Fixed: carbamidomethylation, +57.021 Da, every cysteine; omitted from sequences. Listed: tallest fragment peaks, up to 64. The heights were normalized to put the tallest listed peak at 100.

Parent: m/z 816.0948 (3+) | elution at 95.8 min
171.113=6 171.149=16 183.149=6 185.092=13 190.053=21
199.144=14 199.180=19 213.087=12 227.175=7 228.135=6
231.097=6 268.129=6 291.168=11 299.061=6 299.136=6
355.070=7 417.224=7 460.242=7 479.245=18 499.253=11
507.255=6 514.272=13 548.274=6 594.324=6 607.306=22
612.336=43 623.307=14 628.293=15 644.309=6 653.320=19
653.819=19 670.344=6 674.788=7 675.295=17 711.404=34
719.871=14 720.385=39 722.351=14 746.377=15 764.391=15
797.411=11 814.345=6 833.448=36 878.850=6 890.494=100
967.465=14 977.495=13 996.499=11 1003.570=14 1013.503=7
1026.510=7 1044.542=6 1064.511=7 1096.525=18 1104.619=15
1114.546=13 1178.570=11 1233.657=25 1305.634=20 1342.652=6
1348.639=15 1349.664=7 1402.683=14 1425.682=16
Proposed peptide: PSGSLGIVSNN[Deamidated]SVETIGLLQSTSGK, probability 0.55; PSGSLGIVSN[Deamidated]NSVETIGLLQSTSGK, probability 0.45
Too few site-determining ions to place the modification firmly.
Protein match: Zinc finger protein 281 (ZNF281, Q9Y2X9)
Protein positions: 499-523
Marked peaks for the first candidate:
171.113=6(internal LG) 171.149=16(?) 183.149=6(?) 185.092=13(b2) 190.053=21(?)
199.144=14(?) 199.180=19(internal LL-CO) 213.087=12(internal ET-H2O) 227.175=7(internal LL) 228.135=6(?)
231.097=6(internal ET) 268.129=6(?) 291.168=11(y3) 299.061=6(?) 299.136=6(?)
355.070=7(?) 417.224=7(?) 460.242=7(?) 479.245=18(y5) 499.253=11(b6)
507.255=6(?) 514.272=13(?) 548.274=6(?) 594.324=6(b7-H2O) 607.306=22(y6)
612.336=43(b7) 623.307=14(?) 628.293=15(?) 644.309=6(?) 653.320=19(?)
653.819=19(?) 670.344=6(?) 674.788=7(?) 675.295=17(?) 711.404=34(b8)
719.871=14(?) 720.385=39(y7) 722.351=14(?) 746.377=15(?) 764.391=15(?)
797.411=11(?) 814.345=6(?) 833.448=36(?) 878.850=6(?) 890.494=100(y9)
967.465=14(?) 977.495=13(?) 996.499=11(?) 1003.570=14(y10) 1013.503=7(?)
1026.510=7(?) 1044.542=6(?) 1064.511=7(?) 1096.525=18(b12-H2O) 1104.619=15(y11)
1114.546=13(b12) 1178.570=11(?) 1233.657=25(y12) 1305.634=20(?) 1342.652=6(b14)
1348.639=15(?) 1349.664=7(?) 1402.683=14(?) 1425.682=16(b15-H2O)

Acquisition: The biological material was derived from Homo sapiens. The peptides result from digestion with trypsin. Peptides were fragmented with HCD.